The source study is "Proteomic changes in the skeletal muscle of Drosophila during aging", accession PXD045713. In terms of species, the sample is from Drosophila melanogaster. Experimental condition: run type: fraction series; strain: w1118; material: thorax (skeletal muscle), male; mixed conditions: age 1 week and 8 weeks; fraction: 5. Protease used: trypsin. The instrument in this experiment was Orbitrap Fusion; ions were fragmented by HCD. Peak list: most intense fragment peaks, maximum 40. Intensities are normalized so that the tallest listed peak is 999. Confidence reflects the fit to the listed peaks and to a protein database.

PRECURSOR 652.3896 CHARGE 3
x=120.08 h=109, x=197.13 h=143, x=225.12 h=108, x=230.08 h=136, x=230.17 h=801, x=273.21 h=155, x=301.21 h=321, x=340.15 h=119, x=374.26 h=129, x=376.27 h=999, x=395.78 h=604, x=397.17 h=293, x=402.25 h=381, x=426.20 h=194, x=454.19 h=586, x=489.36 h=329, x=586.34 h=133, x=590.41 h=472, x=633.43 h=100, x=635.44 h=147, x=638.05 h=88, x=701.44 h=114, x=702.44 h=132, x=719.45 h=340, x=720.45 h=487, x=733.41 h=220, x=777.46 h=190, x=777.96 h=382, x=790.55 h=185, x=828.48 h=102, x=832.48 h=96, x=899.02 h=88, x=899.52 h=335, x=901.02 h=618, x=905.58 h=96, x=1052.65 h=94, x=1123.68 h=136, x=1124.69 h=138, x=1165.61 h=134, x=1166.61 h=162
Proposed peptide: (tmt)-ATPSFVAFDGK(tmt)K(tmt) - confident, 99%
Modified residues: a TMT 6/10/11-plex tag on the N-terminus, a TMT 6/10/11-plex tag on K11 and a TMT 6/10/11-plex tag on K12; Calculated monoisotopic mass: 1954.1496 Da; Precursor error: -1.4 ppm; Bond coverage: 9 of 11; Protein: Hsc70Cb, isoform G (Hsp110, M9MSL3); Taxon: Drosophila melanogaster; Residues the ladder does not order: P3-S4, G10-K11
Identified fragments:
m/z 120.08: immonium F
m/z 230.17: whole tag
m/z 273.21: a1
m/z 301.21: b1
m/z 374.26: a2
m/z 376.27: y1
m/z 395.78: y3^2
m/z 402.25: b2
m/z 586.34: b4
m/z 733.41: b5
m/z 777.46: y10^2
m/z 790.55: y3
m/z 832.48: b6
m/z 905.58: y4
m/z 1052.65: y5
m/z 1123.68: y6
m/z 1124.69: y6 M+1
m/z 1165.61: b9
m/z 1166.61: b9 M+1